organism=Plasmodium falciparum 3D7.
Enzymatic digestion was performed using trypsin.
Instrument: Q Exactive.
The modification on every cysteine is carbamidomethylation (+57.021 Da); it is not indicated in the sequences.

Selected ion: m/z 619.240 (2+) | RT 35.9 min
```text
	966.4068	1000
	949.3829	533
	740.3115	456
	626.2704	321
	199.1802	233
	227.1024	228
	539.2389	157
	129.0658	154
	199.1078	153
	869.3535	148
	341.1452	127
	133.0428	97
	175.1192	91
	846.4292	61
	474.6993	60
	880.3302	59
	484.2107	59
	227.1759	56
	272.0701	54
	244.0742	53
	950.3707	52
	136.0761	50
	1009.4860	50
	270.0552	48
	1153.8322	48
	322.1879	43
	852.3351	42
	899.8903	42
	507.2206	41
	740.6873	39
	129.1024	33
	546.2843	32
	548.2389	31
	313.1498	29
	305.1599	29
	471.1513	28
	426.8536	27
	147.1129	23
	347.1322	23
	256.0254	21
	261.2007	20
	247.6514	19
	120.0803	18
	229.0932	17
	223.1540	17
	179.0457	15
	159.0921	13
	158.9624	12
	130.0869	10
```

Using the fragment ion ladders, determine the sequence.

For precursor m/z 619.240 and charge 2+: neutral mass 1236.465 Da.

y series, read from the C-terminus, starting from water plus a proton (19.018):
y1 175.1192: +156.1014 = R
y2 322.1879: +147.0687 = F
y4 539.2389: +217.0510 = a gap that could be C(+57.02) + G
y5 626.2704: +87.0315 = S
y6 740.3115: +114.0411 = N
y7 869.3535: +129.0420 = E
y8 966.4068: +97.0533 = P
Remainder from the last y ion to MH+: 271.07 = a stretch of undetermined residues

These steps get as far as <gap 271.07>PENS<gap 217.0510>FR, leaving the gaps open.

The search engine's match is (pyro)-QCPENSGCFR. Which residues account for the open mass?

271.07 = (pyro)-QC(cam) (calculated 271.063)
217.0510 = GC(cam) (calculated 217.052)
The whole peptide comes to 1236.465 Da, against 1236.465 measured.

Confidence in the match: 0.99
Matched peaks:
| m/z | ion |
|---|---|
| 175.12 | y1 |
| 322.19 | y2 |
| 539.24 | y4 |
| 626.27 | y5 |
| 740.31 | y6 |
| 869.35 | y7 |
| 966.41 | y8 |
| 272.07 | b2 |
| 305.16 | y2-NH3 |
| 852.34 | y7-NH3 |
| 949.38 | y8-NH3 |
| 474.70 | y8-H2O(2+) |
| 244.07 | a2 |
| 199.11 | PE-CO internal |
| 227.10 | PE internal |
| 341.15 | PEN internal |
| 120.08 | Imm-F |
| 133.04 | Imm-C(cam) |